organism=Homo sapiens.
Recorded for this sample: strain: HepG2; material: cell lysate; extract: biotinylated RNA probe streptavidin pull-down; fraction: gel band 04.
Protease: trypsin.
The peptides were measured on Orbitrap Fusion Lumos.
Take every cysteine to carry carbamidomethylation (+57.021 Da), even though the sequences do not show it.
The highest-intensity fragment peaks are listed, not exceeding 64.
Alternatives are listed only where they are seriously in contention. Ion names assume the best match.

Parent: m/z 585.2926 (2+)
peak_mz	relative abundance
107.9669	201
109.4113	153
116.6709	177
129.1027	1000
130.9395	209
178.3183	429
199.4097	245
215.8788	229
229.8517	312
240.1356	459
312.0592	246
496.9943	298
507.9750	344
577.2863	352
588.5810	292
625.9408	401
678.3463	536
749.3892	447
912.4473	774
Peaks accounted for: [(912.4473, "y8"), (678.3463, "y6"), (240.1356, "b2-H2O"), (749.3892, "y7"), (577.2863, "y5")]
Peptide call: EKYATSVSER
Confidence in the match: 0.90
Modifications: none | Mass error: -1.5 ppm | Bonds covered: 4 of 9 | Protein match: Rab11 family-interacting protein 1 (RAB11FIP1, Q6WKZ4) | Location: 50-59